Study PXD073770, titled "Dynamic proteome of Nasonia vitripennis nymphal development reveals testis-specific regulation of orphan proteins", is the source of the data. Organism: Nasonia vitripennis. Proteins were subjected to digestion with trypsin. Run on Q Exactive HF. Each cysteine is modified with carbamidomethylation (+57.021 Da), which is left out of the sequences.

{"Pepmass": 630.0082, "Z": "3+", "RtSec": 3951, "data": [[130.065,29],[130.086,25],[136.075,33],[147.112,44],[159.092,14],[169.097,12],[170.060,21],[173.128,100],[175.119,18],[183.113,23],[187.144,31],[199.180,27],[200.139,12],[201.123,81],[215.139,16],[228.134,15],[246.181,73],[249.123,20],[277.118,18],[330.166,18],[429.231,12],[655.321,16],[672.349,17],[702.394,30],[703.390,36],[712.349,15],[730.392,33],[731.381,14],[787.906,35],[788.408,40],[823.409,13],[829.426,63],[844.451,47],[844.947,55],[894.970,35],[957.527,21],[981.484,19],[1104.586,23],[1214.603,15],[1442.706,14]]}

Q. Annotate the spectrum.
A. y1-17 at 130.086; y1 at 147.112; a2 at 173.128; b2-18 at 183.113; TL-28 internal at 187.144; VQ-28 internal at 200.139; b2 at 201.123; TL internal at 215.139; VQ internal at 228.134; y2 at 246.181; TLD internal at 330.166; b4 at 429.231; y11-17^2 at 672.349; y12^2 at 730.392; y13^2 at 787.906; y13^2 13C at 788.408; y7 at 829.426; y14^2 at 844.451; y14^2 13C at 844.947; y15^2 at 894.970; y8 at 957.527; y9 at 1104.586

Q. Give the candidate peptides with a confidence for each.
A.
1. VTLDVQQFKPEEIDVK (99%)

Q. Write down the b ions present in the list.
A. b2 and b4.

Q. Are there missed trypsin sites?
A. None were missed.

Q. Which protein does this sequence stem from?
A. SHSP domain-containing protein (A0A7M7GC50), residues 81 to 96 (other genes whose proteins hold it: 1).

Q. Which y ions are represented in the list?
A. y1, y2, y7, y8, y9, y12, y13, y14 and y15.